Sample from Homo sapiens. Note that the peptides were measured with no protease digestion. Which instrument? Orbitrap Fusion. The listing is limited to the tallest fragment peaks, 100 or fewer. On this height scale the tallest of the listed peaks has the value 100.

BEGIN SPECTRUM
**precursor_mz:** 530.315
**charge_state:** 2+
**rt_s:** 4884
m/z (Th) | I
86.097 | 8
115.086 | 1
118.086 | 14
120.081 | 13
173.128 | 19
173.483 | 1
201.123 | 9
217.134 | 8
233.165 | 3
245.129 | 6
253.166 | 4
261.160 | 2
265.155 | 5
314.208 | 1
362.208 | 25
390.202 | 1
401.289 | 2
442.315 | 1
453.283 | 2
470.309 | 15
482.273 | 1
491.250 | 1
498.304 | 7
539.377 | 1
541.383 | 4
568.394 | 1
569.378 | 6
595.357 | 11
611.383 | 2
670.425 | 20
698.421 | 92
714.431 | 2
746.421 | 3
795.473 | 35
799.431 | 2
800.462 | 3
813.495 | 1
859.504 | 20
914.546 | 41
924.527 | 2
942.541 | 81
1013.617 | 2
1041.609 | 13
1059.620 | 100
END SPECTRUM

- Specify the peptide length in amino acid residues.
  9 amino acid residues.

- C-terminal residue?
  Valine, i.e. V.

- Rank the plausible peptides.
  1) SLLRVEPFV [0.99]

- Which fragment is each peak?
  y_1 at 118.086; y_2 at 265.155; y_3 at 362.208; y_4 at 491.250; y_6 at 746.421; y_7 at 859.504; b_2 at 201.123; b_3 at 314.208; b_4 at 470.309; b_5 at 569.378; b_6 at 698.421; b_7 at 795.473; b_8 at 942.541; b_4-17 at 453.283; b_8-18 at 924.527; a_2 at 173.128; a_4 at 442.315; a_5 at 541.383; a_6 at 670.425; a_8 at 914.546; p at 1059.620; internal PF-28 at 217.134; internal PF at 245.129; internal RVEP at 482.273; internal LRVE at 498.304; immonium L/I at 86.097; immonium F at 120.081